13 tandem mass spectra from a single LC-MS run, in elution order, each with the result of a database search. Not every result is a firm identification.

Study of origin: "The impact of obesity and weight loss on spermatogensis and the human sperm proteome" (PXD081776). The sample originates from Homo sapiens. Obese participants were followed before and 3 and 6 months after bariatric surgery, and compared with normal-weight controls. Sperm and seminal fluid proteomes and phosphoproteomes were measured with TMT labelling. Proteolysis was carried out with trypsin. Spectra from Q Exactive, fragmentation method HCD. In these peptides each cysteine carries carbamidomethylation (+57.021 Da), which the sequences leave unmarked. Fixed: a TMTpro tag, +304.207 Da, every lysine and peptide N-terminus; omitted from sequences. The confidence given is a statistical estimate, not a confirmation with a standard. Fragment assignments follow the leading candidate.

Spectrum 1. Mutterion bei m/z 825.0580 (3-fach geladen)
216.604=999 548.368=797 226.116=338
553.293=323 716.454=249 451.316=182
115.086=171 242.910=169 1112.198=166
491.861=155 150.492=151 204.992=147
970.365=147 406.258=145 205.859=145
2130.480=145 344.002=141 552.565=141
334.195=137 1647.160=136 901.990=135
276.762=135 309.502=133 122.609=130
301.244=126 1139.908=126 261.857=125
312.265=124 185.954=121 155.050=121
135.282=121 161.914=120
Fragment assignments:
* 451.316 = y1
* 548.368 = y2
* 716.454 = y4
* 406.258 = b1
* 553.293 = b2
Sequence: TM(+15.99)PET(+79.97)PTGDSDPQPAPK - fair; else TM(+15.99)PETPTGDS(+79.97)DPQPAPK - speculative
From protein: Sperm protein associated with the nucleus on the X chromosome B1 (SPANXB1, Q9NS25)

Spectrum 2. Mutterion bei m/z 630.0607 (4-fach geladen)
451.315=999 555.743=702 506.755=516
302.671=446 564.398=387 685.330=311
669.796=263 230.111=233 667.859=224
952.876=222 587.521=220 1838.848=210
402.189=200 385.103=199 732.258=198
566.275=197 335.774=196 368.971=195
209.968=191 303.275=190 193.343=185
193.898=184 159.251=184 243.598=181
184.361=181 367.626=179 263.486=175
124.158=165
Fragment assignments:
* 451.315 = y1
* 564.398 = y2
* 555.743 = b6++
* 669.796 = b8++
* 506.755 = b6-H3PO4++
* 685.330 = b9-H3PO4++
Sequence: RHS(+79.97)ETDVEEQTQELK - tentative; else RHSET(+79.97)DVEEQTQELK - tentative
From protein: Coiled-coil domain-containing protein 183 (CCDC183, Q5T5S1)

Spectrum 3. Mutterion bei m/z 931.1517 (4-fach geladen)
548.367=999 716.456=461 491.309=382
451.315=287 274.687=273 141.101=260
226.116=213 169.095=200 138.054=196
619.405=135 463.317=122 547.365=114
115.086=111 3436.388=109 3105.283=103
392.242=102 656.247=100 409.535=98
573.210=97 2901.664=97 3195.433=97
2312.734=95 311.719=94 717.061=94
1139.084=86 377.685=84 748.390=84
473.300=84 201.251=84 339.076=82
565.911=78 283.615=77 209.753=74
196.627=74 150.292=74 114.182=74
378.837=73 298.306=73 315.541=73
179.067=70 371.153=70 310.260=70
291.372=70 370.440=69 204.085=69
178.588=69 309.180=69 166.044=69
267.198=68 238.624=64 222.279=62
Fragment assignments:
* 451.315 = y1
* 548.367 = y2
* 274.687 = y2++
* 619.405 = y3
* 716.456 = y4
* 392.242 = b1
* 491.309 = b2
* 748.390 = b4
* 473.300 = b2-H2O
* 463.317 = a2
* 141.101 = int(PA-CO)
* 169.095 = int(PA)
* 226.116 = int(PQ)
* 371.153 = int(PTGD)
* 573.210 = int(PTGDSD)
Sequence: SVPCDS(+79.97)NEANEM(+15.99)M(+15.99)PETPTGDSDPQPAPK - tentative; else SVPCDSNEANEM(+15.99)M(+15.99)PET(+79.97)PTGDSDPQPAPK - speculative; else SVPCDSNEANEM(+15.99)M(+15.99)PETPTGDS(+79.97)DPQPAPK - speculative; else SVPCDSNEANEM(+15.99)M(+15.99)PETPT(+79.97)GDSDPQPAPK - speculative
From protein: Sperm protein associated with the nucleus on the X chromosome A (SPANXA1, Q9NS26)

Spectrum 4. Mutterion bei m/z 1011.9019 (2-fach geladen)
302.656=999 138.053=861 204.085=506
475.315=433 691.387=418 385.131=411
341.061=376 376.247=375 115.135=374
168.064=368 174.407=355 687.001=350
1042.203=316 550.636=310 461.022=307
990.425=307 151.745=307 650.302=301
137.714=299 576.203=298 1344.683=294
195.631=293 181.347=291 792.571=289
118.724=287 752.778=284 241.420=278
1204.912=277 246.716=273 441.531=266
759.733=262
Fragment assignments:
* 376.247 = b1
* 475.315 = b2
* 691.387 = b4
Sequence: AVSEGCAS(+79.97)EDEVEGEA - tentative

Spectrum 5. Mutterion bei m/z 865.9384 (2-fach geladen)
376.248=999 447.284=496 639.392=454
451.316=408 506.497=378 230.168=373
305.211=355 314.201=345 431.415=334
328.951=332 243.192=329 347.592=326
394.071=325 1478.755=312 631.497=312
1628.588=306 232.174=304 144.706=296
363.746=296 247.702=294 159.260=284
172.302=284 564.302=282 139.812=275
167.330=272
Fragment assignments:
* 451.316 = y1
* 639.392 = y3
* 376.248 = b1
* 447.284 = b2
Sequence: AAYS(+79.97)SLDTSK - tentative; else AAYSS(+79.97)LDTSK - speculative; else AAY(+79.97)SSLDTSK - speculative
From protein: Ciliary microtubule inner protein 4 (CIMIP4, O43247)

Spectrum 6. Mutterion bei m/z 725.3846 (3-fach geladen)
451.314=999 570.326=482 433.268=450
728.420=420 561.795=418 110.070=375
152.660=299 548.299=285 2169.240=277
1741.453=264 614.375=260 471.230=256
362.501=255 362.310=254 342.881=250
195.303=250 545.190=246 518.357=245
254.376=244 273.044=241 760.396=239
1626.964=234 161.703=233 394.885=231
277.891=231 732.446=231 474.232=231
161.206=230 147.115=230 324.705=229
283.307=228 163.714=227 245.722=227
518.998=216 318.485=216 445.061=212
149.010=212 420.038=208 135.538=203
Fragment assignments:
* 451.314 = y1
* 614.375 = y2
* 728.420 = y3
* 433.268 = b1
* 570.326 = b2
* 561.795 = b8-H3PO4++
* 110.070 = immonium H
Sequence: QHLGGS(+79.97)QQLLNYK - firm
Modifications: phosphorylation on S6
Formula: C81[13C]14H155N22[15N]4O29P
Monoisotopic mass: 2173.1542 Da
Matched intensity: 31%
From protein: Semenogelin-2 (SEMG2, Q02383)

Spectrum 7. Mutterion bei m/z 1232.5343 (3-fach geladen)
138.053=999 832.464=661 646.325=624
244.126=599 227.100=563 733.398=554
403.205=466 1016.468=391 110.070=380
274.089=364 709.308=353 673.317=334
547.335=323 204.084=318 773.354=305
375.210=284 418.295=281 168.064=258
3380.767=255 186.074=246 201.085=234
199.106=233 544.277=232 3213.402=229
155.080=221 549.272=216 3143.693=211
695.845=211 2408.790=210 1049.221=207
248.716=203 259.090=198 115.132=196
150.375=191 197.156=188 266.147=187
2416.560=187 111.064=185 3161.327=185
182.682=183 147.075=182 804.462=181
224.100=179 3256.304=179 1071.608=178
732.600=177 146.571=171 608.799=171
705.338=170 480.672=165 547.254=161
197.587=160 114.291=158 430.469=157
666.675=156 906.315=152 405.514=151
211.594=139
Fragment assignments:
* 147.075 = y1
* 244.126 = y2
* 549.272 = y5
* 646.325 = y6
* 1016.468 = y10
* 418.295 = b1
* 547.335 = b2
* 733.398 = b4
* 832.464 = b5
* 227.100 = y2-NH3
* 773.354 = y8-NH3
* 266.147 = int(PPA)
* 403.205 = int(PPAH)
* 110.070 = immonium H
Sequence: LEEGVAS(+79.97)DEEAEEAQPGSGPSPEPEGSPPAHPQ - good
Modifications: phosphorylation on S7
Formula: C146[13C]7H233N38[15N]2O64P
Monoisotopic mass: 3694.6120 Da
Matched intensity: 37%
From protein: Myosin-14 (MYH14, Q7Z406)

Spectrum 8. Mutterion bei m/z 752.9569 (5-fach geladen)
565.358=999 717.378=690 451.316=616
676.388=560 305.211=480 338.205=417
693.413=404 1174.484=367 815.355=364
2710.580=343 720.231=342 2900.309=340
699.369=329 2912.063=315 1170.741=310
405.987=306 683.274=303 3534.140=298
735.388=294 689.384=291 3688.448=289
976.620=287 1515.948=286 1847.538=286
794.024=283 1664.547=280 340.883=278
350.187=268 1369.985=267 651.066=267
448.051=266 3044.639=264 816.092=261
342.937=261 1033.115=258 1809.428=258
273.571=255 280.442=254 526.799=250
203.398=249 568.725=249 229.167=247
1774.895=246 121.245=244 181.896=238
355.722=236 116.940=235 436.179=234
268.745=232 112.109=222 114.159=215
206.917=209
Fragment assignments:
* 451.316 = y1
* 565.358 = y2
* 693.413 = y3
* 815.355 = b5
* 676.388 = y3-NH3
* 717.378 = b5-H3PO4
Sequence: GTS(+79.97)GQPPEGCAAPTVIVSNHNLT(+79.97)DTVQNK - speculative; else GTS(+79.97)GQPPEGCAAPTVIVS(+79.97)NHNLTDTVQNK - speculative; else GT(+79.97)SGQPPEGCAAPTVIVSNHNLT(+79.97)DTVQNK - speculative; else GTS(+79.97)GQPPEGCAAPT(+79.97)VIVSNHNLTDTVQNK - speculative

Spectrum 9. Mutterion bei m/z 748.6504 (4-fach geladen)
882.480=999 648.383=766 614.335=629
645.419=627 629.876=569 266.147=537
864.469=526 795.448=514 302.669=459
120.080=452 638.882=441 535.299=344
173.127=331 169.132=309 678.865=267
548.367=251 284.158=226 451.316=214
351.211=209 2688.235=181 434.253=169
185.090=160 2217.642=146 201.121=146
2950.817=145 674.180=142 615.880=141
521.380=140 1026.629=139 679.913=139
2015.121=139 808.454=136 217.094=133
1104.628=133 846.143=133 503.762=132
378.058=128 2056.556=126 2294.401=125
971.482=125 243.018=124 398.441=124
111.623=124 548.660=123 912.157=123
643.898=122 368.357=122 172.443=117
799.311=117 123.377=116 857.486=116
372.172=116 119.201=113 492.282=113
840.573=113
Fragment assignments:
* 451.316 = y1
* 548.367 = y2
* 645.419 = y3
* 503.762 = y6++
* 678.865 = y9++
* 434.253 = b1
* 535.299 = b2
* 648.383 = b3
* 795.448 = b4
* 882.480 = b5
* 629.876 = y9-H3PO4++
* 808.454 = y12-H3PO4++
* 864.469 = b5-H2O
* 173.127 = int(SI-CO)
* 185.090 = int(SP)
* 201.121 = int(SI)
* 266.147 = int(SPV-H2O)
* 284.158 = int(SPV)
* 351.211 = int(PPR)
* 372.172 = int(IEE)
* 120.080 = immonium F
Sequence: ETLFSPVSIEEVPPRPPS(+79.97)PPK - firm
Modifications: phosphorylation on S18
Formula: C122[13C]14H218N27[15N]4O41P
Monoisotopic mass: 2990.6015 Da
Matched intensity: 57%
From protein: Solute carrier family 15 member 2 (SLC15A2, Q16348)

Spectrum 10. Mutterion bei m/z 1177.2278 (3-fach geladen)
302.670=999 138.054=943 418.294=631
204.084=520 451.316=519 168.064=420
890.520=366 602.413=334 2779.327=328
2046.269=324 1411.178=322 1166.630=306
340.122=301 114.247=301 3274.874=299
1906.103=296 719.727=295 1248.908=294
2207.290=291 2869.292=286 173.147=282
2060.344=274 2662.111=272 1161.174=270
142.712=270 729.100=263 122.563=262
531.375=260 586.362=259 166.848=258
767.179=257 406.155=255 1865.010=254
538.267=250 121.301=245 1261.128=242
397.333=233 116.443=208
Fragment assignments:
* 451.316 = y1
* 890.520 = y5
* 1166.630 = y7
* 418.294 = b1
* 531.375 = b2
* 602.413 = b3
Sequence: ILAS(+79.97)SCCSSNILGSVNVCGFEPDQVK - speculative; else ILASS(+79.97)CCSSNILGSVNVCGFEPDQVK - speculative; else ILASSCCS(+79.97)SNILGSVNVCGFEPDQVK - speculative; else ILASSCCSS(+79.97)NILGSVNVCGFEPDQVK - speculative

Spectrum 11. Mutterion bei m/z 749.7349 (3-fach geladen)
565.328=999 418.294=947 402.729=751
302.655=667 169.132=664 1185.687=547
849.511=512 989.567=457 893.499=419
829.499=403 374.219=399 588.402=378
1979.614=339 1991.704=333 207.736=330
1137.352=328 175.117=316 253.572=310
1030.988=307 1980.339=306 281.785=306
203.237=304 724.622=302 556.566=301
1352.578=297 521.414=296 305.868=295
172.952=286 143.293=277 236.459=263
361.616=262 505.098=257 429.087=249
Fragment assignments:
* 175.117 = y1
* 849.511 = y7
* 418.294 = b1
* 565.328 = b2
* 893.499 = b6
* 989.567 = y9-H3PO4
* 1185.687 = y11-H3PO4
* 829.499 = b6-CH4SO
Sequence: LM(+15.99)VTGAAPVS(+79.97)ATVLTFLR - fair

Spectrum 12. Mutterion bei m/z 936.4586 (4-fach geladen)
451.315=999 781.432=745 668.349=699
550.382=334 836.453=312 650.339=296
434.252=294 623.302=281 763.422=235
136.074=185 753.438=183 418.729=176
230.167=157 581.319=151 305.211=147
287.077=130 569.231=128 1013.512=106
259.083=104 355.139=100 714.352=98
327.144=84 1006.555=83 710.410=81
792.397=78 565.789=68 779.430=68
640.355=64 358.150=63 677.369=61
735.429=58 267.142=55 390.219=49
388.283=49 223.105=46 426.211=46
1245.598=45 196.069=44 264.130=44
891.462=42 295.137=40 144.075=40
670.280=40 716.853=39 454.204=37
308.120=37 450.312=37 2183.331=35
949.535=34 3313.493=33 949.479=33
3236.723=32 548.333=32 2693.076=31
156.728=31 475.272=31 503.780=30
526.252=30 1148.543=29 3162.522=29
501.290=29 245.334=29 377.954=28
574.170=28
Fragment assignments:
* 451.315 = y1
* 550.382 = y2
* 710.410 = y3
* 3162.522 = y22
* 434.252 = b1
* 581.319 = b2
* 668.349 = b3
* 781.432 = b4
* 1013.512 = b12++
* 779.430 = y4-H3PO4
* 390.219 = y4-H3PO4++
* 836.453 = y5-H3PO4
* 418.729 = y5-H3PO4++
* 949.535 = y6-H3PO4
* 475.272 = y6-H3PO4++
* 1006.555 = y7-H3PO4
* 503.780 = y7-H3PO4++
* 650.339 = b3-H2O
* 763.422 = b4-H2O
* 640.355 = a3
* 753.438 = a4
* 308.120 = int(SYG)
* 355.139 = int(PPC)
* 454.204 = int(PPCV)
* 548.333 = int(KD)
* 569.231 = int(PPCVD)
* 677.369 = int(DEK)
* 792.397 = int(DEKD)
* 136.074 = immonium Y
* 305.211 = intact tag
Sequence: EFSLPPCVDEKDVTYSYGLGS(+79.97)CVK - firm
Modifications: phosphorylation on S21
Formula: C145[13C]21H260N31[15N]6O53PS2
Monoisotopic mass: 3741.8493 Da
Matched intensity: 75%
From protein: Outer dense fiber protein 1 (ODF1, Q14990)

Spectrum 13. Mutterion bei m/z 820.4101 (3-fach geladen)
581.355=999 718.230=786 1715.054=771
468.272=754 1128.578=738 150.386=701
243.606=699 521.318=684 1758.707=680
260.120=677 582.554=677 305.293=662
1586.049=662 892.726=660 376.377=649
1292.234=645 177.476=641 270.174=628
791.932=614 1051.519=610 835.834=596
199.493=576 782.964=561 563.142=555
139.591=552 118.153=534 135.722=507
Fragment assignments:
* 1128.578 = y10
* 468.272 = b1
* 581.355 = b2
Sequence: YLLS(+79.97)QSSPAPLTAAEEELR - speculative; else YLLSQSS(+79.97)PAPLTAAEEELR - speculative; else YLLSQS(+79.97)SPAPLTAAEEELR - speculative